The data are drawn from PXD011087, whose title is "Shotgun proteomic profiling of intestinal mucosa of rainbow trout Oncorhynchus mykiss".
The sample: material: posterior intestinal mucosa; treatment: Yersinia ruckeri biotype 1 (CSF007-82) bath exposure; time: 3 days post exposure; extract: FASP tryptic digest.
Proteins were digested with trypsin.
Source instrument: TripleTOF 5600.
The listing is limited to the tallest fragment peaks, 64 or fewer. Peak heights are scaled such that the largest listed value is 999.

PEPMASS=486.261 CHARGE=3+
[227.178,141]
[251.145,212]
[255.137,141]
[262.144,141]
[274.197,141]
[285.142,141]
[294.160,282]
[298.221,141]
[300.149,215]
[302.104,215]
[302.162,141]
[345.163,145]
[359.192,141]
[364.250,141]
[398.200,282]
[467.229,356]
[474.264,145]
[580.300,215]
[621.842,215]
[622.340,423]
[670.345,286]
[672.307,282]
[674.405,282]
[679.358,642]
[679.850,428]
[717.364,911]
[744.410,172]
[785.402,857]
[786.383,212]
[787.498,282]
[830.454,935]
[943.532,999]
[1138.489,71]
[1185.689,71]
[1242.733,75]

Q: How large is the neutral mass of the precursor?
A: Computed: 1455.761 Da. Method: (m/z − 1.00728) × 3.

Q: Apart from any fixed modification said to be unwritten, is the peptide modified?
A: Negative.

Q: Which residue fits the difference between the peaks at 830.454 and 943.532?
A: Peak-to-peak difference 113.078; matches leucine or isoleucine (L/I), residue mass 113.084.

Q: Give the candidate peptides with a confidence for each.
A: VDGEILLHLYER [very high]

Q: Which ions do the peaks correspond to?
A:
359.192	y_5++
467.229	y_3
580.300	y_4
621.842	y_10++
670.345	y_11-H2O++
679.358	y_11++
717.364	y_5
830.454	y_6
943.532	y_7

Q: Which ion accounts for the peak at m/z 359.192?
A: Ion: y_5++. m/z: 359.192. Corresponds to the last 5 residues (HLYER), charge 2+.

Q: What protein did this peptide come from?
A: Asparagine synthetase [glutamine-hydrolyzing] (GSONMT00060291001, A0A060XCG7), residues 97 to 108 (shared; other genes: 4).